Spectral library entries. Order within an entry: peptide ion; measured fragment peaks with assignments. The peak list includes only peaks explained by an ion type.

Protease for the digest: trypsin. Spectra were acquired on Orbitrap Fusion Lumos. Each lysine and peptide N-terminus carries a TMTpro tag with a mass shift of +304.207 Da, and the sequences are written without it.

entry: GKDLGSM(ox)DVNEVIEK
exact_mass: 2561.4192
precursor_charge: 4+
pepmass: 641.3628
#MZ	relative abundance [%]	Annotation
305.214	10	whole tag
451.322	100	y1
455.287	23	b3^2+
511.828	46	b4^2+
540.339	16	b5^2+
574.850	23	b6-H2O^2+
580.365	56	y2
583.857	21	b6^2+
693.448	53	y3
714.888	72	b8^2+
821.447	15	b10^2+
885.961	45	b11^2+
ID confidence: 0.99

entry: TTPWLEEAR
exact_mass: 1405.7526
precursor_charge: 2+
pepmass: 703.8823
#MZ	relative abundance [%]	Annotation
175.119	58	y1
229.129	19	y2-NH3
246.156	100	y2
305.214	30	whole tag
375.199	48	y3
397.222	25	int. PWL
406.262	47	b1
489.299	15	b2-H2O
504.238	15	y4
507.310	76	b2
526.263	13	int. PWLE
617.321	19	y5
762.444	20	a4
790.442	67	b4
883.431	20	y7-NH3
900.456	95	y7
903.521	28	b5
1001.503	23	y8
1032.562	29	b6
1161.609	28	b7
ID confidence: 0.99

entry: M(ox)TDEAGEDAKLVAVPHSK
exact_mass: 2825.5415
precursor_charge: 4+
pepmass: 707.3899
#MZ	relative abundance [%]	Annotation
187.071	6	int. GE
207.124	7	int. PH-CO
235.118	29	int. PH
305.214	16	whole tag
329.203	12	y3-H2O^2+
338.209	35	y3^2+
377.730	20	y4-H2O^2+
386.735	70	y4^2+
451.320	21	y1
452.249	9	b1
504.347	6	int. AK
520.341	9	y2-H2O
538.352	82	y2
604.325	7	b3-CH4SO
619.374	19	int. DAK
668.325	10	b3
675.411	25	y3
691.393	16	precursor-CH4SO^4+
691.644	18	precursor-CH4SO^4+ isotope
733.368	8	b4-CH4SO
754.455	7	y4-H2O
772.463	100	y4
797.365	19	b4
836.920	34	b10^2+
868.403	17	b5
893.463	28	b11^2+
942.996	17	b12^2+
978.515	30	b13^2+
1028.050	14	b14^2+
1041.634	4	y7
1105.500	5	b8-CH4SO
1169.492	7	b8
ID confidence: 0.99

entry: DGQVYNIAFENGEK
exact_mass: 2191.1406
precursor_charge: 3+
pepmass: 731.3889
#MZ	relative abundance [%]	Annotation
120.080	11	immonium F
136.075	25	immonium Y
219.112	4	int. AF
249.122	5	int. FE-CO
277.117	4	int. FE
278.113	24	int. YN
305.214	6	whole tag
377.180	4	int. VYN
391.196	3	int. QVY
420.239	7	b1
451.320	36	y1
477.259	4	b2
562.349	5	y2-H2O
580.362	11	y2
605.321	54	b3
637.383	27	y3
676.394	6	a4
686.377	3	b4-H2O
687.363	3	b4-NH3
704.389	100	b4
734.400	8	y4-NH3
751.425	26	y4
839.456	3	a5
862.454	6	y5-H2O
863.446	7	y5-NH3
867.452	24	b5
880.467	14	y5
953.497	4	a6
981.494	56	b6
1010.515	7	y6-NH3
1027.540	13	y6
1094.579	11	b7
1098.571	8	y7
1165.619	7	b8
ID confidence: 0.99

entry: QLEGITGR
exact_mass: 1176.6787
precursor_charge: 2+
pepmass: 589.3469
#MZ	relative abundance [%]	Annotation
175.119	32	y1
215.114	9	y2-NH3
232.140	11	y2
300.155	8	int. LEG
305.213	17	whole tag
316.161	35	y3-NH3
333.188	11	y3
405.279	12	a1
433.273	52	b1
446.272	6	y4
503.293	100	y5
546.358	28	b2
580.341	16	precursor-H2O^2+
580.833	8	precursor-NH3^2+
632.333	16	y6
675.400	41	b3
728.394	8	y7-NH3
732.420	84	b4
745.421	41	y7
817.513	13	a5
845.504	34	b5
ID confidence: 0.99